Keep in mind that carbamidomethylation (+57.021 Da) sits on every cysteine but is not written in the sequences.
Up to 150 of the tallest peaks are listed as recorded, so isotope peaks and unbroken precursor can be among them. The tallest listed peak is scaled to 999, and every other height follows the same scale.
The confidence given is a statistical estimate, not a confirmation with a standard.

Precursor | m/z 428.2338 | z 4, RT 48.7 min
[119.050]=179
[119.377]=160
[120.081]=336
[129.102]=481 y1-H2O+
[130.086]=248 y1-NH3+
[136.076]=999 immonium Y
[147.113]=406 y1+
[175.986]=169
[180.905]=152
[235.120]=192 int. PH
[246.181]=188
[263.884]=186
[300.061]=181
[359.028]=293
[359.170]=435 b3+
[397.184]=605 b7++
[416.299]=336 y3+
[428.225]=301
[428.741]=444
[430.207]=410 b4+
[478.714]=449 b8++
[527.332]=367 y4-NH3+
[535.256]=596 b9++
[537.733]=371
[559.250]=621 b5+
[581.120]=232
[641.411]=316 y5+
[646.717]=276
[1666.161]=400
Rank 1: RSDAEPHYLPQLRK (confidence 99%)
Formula: C75H120N24O22
Explained intensity: 63%
Cleavages seen: 8 of 13
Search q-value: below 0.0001
Source protein: Cell division topological specificity factor (minE, P65363)
Species: Salmonella typhimurium

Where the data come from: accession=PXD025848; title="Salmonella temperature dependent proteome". The sample was taken from Salmonella enterica subsp. enterica serovar Typhimurium str. 14028S. Conditions of this sample: strain: 14028s (NCTC 12023); genotype: wild type; material: whole cell lysate; treatment: growth temperature 20 °C; medium: LB medium. The digest was prepared with trypsin. The measurements were made on Q Exactive.